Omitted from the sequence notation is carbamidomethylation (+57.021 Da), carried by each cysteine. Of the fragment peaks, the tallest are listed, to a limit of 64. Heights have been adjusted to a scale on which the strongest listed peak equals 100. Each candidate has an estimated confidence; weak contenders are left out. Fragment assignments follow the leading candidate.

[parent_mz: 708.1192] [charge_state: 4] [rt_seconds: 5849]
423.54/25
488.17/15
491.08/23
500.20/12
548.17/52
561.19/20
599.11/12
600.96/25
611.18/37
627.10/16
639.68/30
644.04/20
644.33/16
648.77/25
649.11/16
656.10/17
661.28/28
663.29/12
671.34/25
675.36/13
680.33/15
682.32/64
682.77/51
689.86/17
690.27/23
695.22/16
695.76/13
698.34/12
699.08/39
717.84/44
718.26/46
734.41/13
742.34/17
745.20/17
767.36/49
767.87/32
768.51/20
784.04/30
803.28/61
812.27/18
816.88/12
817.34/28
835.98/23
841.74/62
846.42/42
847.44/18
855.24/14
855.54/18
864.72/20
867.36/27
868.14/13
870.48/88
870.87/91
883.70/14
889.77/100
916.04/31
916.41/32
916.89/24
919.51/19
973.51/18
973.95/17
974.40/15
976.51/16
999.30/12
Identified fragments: 889.77 (y25+++), 870.48 (y24+++), 841.74 (y23+++), 803.28 (y22+++), 767.36 (y13++), 846.42 (y7), 611.18 (y16+++), 916.41 (y16++), 648.77 (b13++), 973.51 (y17++), 847.44 (y7 isotope), 999.30 (b10), 816.88 (y14++), 500.20 (b10++), 698.34 (b14++)
Putative peptide: YGSDGGPLHDPTVVAYLLKPELFQGR (firm, 99%)
Formula: C130H197N33O38
Explained intensity: 32%
Neutral mass: 2828.448 Da

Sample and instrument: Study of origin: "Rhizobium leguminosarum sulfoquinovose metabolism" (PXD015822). The sample comes from Rhizobium cf. leguminosarum. Sample details: material: whole cell lysate; treatment: sulfoquinovose. The enzyme used for digestion was trypsin. Fragmentation by CID; spectra measured on LTQ Orbitrap Elite. Fragment tolerance: 0.5 m/z.